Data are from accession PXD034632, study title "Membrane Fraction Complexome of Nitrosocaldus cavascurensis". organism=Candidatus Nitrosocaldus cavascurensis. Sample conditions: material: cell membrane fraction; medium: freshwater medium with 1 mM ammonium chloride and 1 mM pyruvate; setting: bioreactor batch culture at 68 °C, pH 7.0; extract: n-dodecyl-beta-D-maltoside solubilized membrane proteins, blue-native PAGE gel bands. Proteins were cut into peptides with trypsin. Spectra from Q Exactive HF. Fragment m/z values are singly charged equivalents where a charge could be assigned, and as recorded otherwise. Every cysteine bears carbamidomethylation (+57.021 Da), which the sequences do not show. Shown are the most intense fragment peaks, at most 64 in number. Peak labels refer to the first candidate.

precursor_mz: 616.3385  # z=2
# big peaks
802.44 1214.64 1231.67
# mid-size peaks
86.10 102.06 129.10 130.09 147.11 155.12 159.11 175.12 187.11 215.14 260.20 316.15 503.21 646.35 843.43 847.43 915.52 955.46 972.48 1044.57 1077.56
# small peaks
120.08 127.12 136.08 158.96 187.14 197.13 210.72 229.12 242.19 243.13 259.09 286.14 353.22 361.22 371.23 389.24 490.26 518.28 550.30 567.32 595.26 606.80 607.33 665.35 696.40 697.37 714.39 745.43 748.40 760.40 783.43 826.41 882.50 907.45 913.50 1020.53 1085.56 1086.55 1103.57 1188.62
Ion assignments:
Imm-L/I	86.10
Imm-E	102.06
Imm-F	120.08
a1	127.12
y1-H2O	129.10
y1-NH3	130.09
y1	147.11
b1	155.12
y2-H2O	242.19
y2	260.20
y3-H2O	371.23
y3	389.24
y4	518.28
b5-NH3	550.30
b5	567.32
precursor-H2O++	607.33
y5	665.35
b6-NH3	697.37
b6	714.39
b7-NH3	826.41
b7	843.43
y7	907.45
b8-NH3	955.46
b8	972.48
y8	1020.53
y9	1077.56
b9	1085.56
b9 isotope	1086.55
precursor	1231.67
Candidate peptides:
  [+26.0157]-KGLNQFEELK | 0.75
  anything else | 0.25